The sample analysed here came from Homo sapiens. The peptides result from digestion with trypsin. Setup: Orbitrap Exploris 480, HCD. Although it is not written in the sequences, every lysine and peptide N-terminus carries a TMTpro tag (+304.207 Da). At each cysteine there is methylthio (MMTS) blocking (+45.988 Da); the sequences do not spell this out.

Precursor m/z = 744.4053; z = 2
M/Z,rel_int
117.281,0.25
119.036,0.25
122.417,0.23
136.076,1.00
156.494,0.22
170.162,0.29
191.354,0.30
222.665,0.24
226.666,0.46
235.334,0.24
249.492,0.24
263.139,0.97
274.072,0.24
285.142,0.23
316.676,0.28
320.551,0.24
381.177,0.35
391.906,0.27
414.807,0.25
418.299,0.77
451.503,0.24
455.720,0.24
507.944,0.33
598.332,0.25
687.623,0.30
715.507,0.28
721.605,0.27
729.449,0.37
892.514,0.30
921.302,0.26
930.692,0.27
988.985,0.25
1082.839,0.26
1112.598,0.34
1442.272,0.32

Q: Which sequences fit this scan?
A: LPVDYYGIPF [99%]

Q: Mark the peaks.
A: 136.08 is Y immonium, 263.14 is y2+, 418.30 is b1+, 729.45 is b4+, 1112.60 is b7+, 892.51 is b5+

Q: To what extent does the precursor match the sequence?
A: The deviation from the calculated m/z of 744.4089 is -4.8 ppm.

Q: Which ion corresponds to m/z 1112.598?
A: m/z 1112.598 = b7+; the first 7 residues (LPVDYYG), charge 1+.